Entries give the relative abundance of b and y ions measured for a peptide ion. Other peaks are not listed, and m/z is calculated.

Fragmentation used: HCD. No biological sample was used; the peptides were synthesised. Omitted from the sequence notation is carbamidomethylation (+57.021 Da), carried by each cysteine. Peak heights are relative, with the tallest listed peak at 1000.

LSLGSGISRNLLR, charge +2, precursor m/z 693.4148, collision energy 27
- m/z: 175.119; height: 1000; id: y1
- m/z: 201.123; height: 156; id: b2
- m/z: 401.287; height: 58; id: y3
- m/z: 464.788; height: 54; id: y8++
- m/z: 515.330; height: 69; id: y4
- m/z: 536.815; height: 71; id: y10++
- m/z: 593.357; height: 180; id: y11++
- m/z: 628.366; height: 121; id: b7
- m/z: 871.500; height: 85; id: b9
- m/z: 985.543; height: 60; id: b10
- m/z: 1098.627; height: 75; id: b11
- m/z: 1211.711; height: 792; id: b12

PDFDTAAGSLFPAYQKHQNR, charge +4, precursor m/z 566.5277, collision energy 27
- m/z: 213.087; height: 30; id: b2
- m/z: 360.155; height: 41; id: b3
- m/z: 381.200; height: 189; id: y9+++
- m/z: 430.223; height: 74; id: y10+++
- m/z: 475.182; height: 64; id: b4
- m/z: 487.252; height: 65; id: y7++
- m/z: 522.770; height: 77; id: y8++
- m/z: 554.279; height: 58; id: y4
- m/z: 571.297; height: 1000; id: y9++
- m/z: 576.230; height: 57; id: b5
- m/z: 635.318; height: 24; id: y17+++
- m/z: 644.831; height: 481; id: y10++
- m/z: 647.267; height: 102; id: b6
- m/z: 701.373; height: 120; id: y11++
- m/z: 718.304; height: 35; id: b7
- m/z: 744.889; height: 112; id: y12++
- m/z: 773.400; height: 149; id: y13++
- m/z: 775.326; height: 42; id: b8
- m/z: 808.918; height: 66; id: y14++
- m/z: 862.358; height: 49; id: b9
- m/z: 975.442; height: 47; id: b10

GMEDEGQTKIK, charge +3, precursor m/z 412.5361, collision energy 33
- m/z: 147.113; height: 1000; id: y1
- m/z: 189.069; height: 328; id: b2
- m/z: 260.197; height: 526; id: y2
- m/z: 337.713; height: 125; id: y6++
- m/z: 388.292; height: 259; id: y3
- m/z: 402.235; height: 183; id: y7++
- m/z: 459.748; height: 280; id: y8++
- m/z: 489.340; height: 657; id: y4
- m/z: 524.269; height: 149; id: y9++
- m/z: 617.398; height: 111; id: y5
- m/z: 674.420; height: 831; id: y6
- m/z: 803.462; height: 245; id: y7
- m/z: 918.489; height: 113; id: y8

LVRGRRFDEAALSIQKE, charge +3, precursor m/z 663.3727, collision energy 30
- m/z: 148.060; height: 129; id: y1
- m/z: 276.155; height: 501; id: y2
- m/z: 369.746; height: 40; id: b6++
- m/z: 404.214; height: 64; id: y3
- m/z: 500.794; height: 316; id: b8++
- m/z: 517.298; height: 15; id: y4
- m/z: 565.315; height: 28; id: b9++
- m/z: 600.833; height: 18; id: b10++
- m/z: 604.330; height: 21; id: y5
- m/z: 636.352; height: 68; id: b11++
- m/z: 692.894; height: 109; id: b12++
- m/z: 736.410; height: 160; id: b13++
- m/z: 792.952; height: 507; id: b14++
- m/z: 856.981; height: 1000; id: b15++
- m/z: 921.029; height: 26; id: b16++
- m/z: 988.531; height: 30; id: y9

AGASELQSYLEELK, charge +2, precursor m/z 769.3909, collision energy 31
- m/z: 129.066; height: 331; id: b2
- m/z: 147.113; height: 654; id: y1
- m/z: 200.103; height: 404; id: b3
- m/z: 260.197; height: 561; id: y2
- m/z: 287.135; height: 267; id: b4
- m/z: 389.239; height: 176; id: y3
- m/z: 416.178; height: 238; id: b5
- m/z: 518.282; height: 380; id: y4
- m/z: 529.262; height: 208; id: b6
- m/z: 631.366; height: 398; id: y5
- m/z: 657.320; height: 125; id: b7
- m/z: 794.429; height: 317; id: y6
- m/z: 881.461; height: 1000; id: y7
- m/z: 1009.520; height: 915; id: y8
- m/z: 1122.604; height: 693; id: y9
- m/z: 1251.647; height: 182; id: y10
- m/z: 1338.679; height: 175; id: y11

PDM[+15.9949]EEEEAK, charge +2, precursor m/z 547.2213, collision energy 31
- m/z: 147.113; height: 549; id: y1
- m/z: 213.087; height: 606; id: b2
- m/z: 218.150; height: 804; id: y2
- m/z: 347.193; height: 173; id: y3
- m/z: 360.122; height: 333; id: b3
- m/z: 476.235; height: 225; id: y4
- m/z: 489.165; height: 184; id: b4
- m/z: 605.278; height: 223; id: y5
- m/z: 618.208; height: 181; id: b5
- m/z: 734.320; height: 405; id: y6
- m/z: 747.250; height: 186; id: b6
- m/z: 876.293; height: 288; id: b7
- m/z: 881.356; height: 503; id: y7
- m/z: 996.383; height: 1000; id: y8

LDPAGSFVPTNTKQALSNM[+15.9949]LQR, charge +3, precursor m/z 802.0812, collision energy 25
- m/z: 175.119; height: 52; id: y1
- m/z: 229.118; height: 146; id: b2
- m/z: 303.178; height: 19; id: y2
- m/z: 326.171; height: 50; id: b3
- m/z: 397.208; height: 79; id: b4
- m/z: 416.262; height: 11; id: y3
- m/z: 454.230; height: 83; id: b5
- m/z: 538.779; height: 17; id: y9++
- m/z: 541.262; height: 94; id: b6
- m/z: 563.297; height: 6; id: y4
- m/z: 602.827; height: 14; id: y10++
- m/z: 653.351; height: 22; id: y11++
- m/z: 677.340; height: 44; id: y5
- m/z: 688.330; height: 70; id: b7
- m/z: 710.372; height: 29; id: y12++
- m/z: 760.896; height: 19; id: y13++
- m/z: 764.372; height: 212; id: y6
- m/z: 764.394; height: 212; id: b15++
- m/z: 787.398; height: 170; id: b8
- m/z: 809.422; height: 1000; id: y14++
- m/z: 858.957; height: 322; id: y15++
- m/z: 877.456; height: 68; id: y7
- m/z: 932.491; height: 254; id: y16++
- m/z: 948.493; height: 54; id: y8
- m/z: 976.007; height: 178; id: y17++
- m/z: 1004.518; height: 583; id: y18++
- m/z: 1040.036; height: 194; id: y19++
- m/z: 1051.533; height: 8; id: b20++
- m/z: 1076.552; height: 90; id: y9
- m/z: 1088.563; height: 292; id: y20++
- m/z: 1146.076; height: 31; id: y21++
- m/z: 1204.647; height: 9; id: y10
- m/z: 1617.838; height: 28; id: y14

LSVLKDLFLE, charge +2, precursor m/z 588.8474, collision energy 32
- m/z: 148.060; height: 1000; id: y1
- m/z: 201.123; height: 399; id: b2
- m/z: 261.145; height: 701; id: y2
- m/z: 300.192; height: 212; id: b3
- m/z: 408.213; height: 36; id: y3
- m/z: 413.276; height: 92; id: b4
- m/z: 458.779; height: 13; id: b8++
- m/z: 515.321; height: 6; id: b9++
- m/z: 521.297; height: 6; id: y4
- m/z: 541.371; height: 81; id: b5
- m/z: 636.324; height: 11; id: y5
- m/z: 656.398; height: 220; id: b6
- m/z: 764.419; height: 280; id: y6
- m/z: 769.482; height: 354; id: b7
- m/z: 877.503; height: 288; id: y7
- m/z: 916.550; height: 839; id: b8
- m/z: 976.571; height: 189; id: y8
- m/z: 1029.634; height: 90; id: b9
- m/z: 1063.603; height: 158; id: y9

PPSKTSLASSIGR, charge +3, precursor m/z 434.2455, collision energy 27
- m/z: 175.119; height: 35; id: y1
- m/z: 195.113; height: 8; id: b2
- m/z: 216.632; height: 15; id: y4++
- m/z: 232.140; height: 127; id: y2
- m/z: 260.148; height: 46; id: y5++
- m/z: 282.145; height: 8; id: b3
- m/z: 295.666; height: 7; id: y6++
- m/z: 299.663; height: 25; id: b6++
- m/z: 345.224; height: 170; id: y3
- m/z: 352.208; height: 14; id: y7++
- m/z: 356.205; height: 55; id: b7++
- m/z: 391.724; height: 42; id: b8++
- m/z: 410.240; height: 84; id: b4
- m/z: 432.257; height: 409; id: y4
- m/z: 435.240; height: 25; id: b9++
- m/z: 478.756; height: 7; id: b10++
- m/z: 510.296; height: 79; id: y10++
- m/z: 511.287; height: 42; id: b5
- m/z: 519.289; height: 1000; id: y5
- m/z: 553.812; height: 98; id: y11++
- m/z: 590.326; height: 741; id: y6
- m/z: 598.320; height: 47; id: b6
- m/z: 602.338; height: 744; id: y12++
- m/z: 703.410; height: 79; id: y7
- m/z: 711.404; height: 53; id: b7
- m/z: 782.441; height: 62; id: b8
- m/z: 790.442; height: 127; id: y8
- m/z: 869.473; height: 6; id: b9
- m/z: 891.489; height: 153; id: y9
- m/z: 956.505; height: 8; id: b10
- m/z: 1019.584; height: 18; id: y10
- m/z: 1106.616; height: 16; id: y11